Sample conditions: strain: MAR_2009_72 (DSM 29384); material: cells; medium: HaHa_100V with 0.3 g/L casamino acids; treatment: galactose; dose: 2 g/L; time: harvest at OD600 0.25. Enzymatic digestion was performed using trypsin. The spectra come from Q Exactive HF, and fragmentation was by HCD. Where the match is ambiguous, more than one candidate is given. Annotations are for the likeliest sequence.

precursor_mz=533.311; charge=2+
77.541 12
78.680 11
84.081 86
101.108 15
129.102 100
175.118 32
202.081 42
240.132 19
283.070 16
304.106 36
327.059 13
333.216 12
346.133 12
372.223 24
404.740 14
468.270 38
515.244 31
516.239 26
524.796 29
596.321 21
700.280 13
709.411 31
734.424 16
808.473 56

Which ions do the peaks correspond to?
175.118 [y1+], 468.270 [y4+], 596.321 [y5+], 709.411 [y6+], 808.473 [y7+], 404.740 [y7++], 240.132 [b2-H2O+], 101.108 [a1+], 524.796 [p-NH3++], 84.081 [imm(K-NH3)]

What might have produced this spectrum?
  KEVLQHGVR, 99%

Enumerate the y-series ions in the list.
y1, y4, y5, y6 and y7.